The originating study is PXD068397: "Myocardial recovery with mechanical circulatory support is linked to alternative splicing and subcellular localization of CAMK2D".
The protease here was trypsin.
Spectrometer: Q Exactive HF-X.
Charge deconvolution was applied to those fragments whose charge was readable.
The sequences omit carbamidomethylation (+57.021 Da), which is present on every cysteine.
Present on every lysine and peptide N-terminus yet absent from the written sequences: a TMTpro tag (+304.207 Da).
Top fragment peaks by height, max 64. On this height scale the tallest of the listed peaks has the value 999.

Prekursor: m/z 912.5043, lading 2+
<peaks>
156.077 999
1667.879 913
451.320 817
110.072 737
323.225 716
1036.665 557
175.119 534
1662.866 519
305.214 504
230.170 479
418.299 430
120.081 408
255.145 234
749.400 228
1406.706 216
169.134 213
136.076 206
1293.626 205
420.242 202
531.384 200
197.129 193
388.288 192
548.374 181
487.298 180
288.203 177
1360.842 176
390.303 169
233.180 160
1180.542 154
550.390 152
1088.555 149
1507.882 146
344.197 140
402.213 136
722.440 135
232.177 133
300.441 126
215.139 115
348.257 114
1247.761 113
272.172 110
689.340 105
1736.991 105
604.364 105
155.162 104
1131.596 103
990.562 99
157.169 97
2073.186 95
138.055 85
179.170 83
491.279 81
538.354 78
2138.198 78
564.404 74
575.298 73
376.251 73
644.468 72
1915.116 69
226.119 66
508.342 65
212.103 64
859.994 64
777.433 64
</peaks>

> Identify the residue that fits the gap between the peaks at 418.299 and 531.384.
The peaks are 113.085 apart, matching leucine or isoleucine (L/I) with residue mass 113.084.

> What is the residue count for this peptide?
Peptide length = 13 residues.

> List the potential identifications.
LIINFTENPAMTR, 0.99

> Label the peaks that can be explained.
immonium F at 120.081 | y1 at 175.119 | whole tag at 305.214 | a1 at 390.303 | b1 at 418.299 | b2 at 531.384 | y5 at 575.298 | b3 at 644.468 | y6 at 689.340 | y10 at 1180.542 | y11 at 1293.626 | y12 at 1406.706

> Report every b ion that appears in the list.
b1, b2 and b3.

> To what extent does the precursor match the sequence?
We calculate m/z 912.5041, so the error is +0.2 ppm.

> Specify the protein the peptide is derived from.
Armadillo repeat-containing X-linked protein 1 (ARMCX1, Q9P291), residues 350 to 362.

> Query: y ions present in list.
y1, y5, y6, y10, y11 and y12.